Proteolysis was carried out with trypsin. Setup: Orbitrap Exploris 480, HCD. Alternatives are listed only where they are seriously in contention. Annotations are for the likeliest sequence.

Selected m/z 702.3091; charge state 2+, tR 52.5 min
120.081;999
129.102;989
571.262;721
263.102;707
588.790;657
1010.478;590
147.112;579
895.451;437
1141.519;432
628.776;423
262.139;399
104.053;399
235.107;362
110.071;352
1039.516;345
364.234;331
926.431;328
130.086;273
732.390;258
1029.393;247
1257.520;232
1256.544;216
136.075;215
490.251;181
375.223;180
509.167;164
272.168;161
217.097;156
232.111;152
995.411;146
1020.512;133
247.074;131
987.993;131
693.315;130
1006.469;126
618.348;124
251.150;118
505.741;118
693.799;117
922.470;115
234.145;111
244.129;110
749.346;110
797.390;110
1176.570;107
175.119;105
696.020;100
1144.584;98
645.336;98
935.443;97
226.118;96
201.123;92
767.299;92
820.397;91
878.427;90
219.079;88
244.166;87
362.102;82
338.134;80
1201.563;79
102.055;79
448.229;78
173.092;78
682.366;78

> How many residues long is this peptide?
11 residues in total.

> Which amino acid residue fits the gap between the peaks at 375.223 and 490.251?
The gap amounts to 115.028; the matching residue is aspartate (D) at residue mass 115.027.

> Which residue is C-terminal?
K, lysine.

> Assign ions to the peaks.
147.112: y1
262.139: y2
375.223: y3
490.251: y4
618.348: y5
732.390: y6
895.451: y7
448.229: y7^2
1010.478: y8
505.741: y8^2
1141.519: y9
571.262: y9^2
1256.544: y10
628.776: y10^2
263.102: b2
509.167: b4
1029.393: b8
129.102: y1-H2O
130.086: y1-NH3
244.129: y2-H2O
878.427: y7-NH3
235.107: a2
693.799: precursor-NH3^2
219.079: int(DM-CO)
247.074: int(DM)
362.102: int(DMD)
104.053: imm(M)
120.081: imm(F)
136.075: imm(Y)

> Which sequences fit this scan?
FDMDYNKDIDK (confidence 0.99)
Further peaks fit a co-eluting peptide: LLHLEDELHQR [z=2] - y1 175.119, b3 364.234, y5 682.366, y6 797.390, y7 926.431, y8 1039.516, y9 1176.570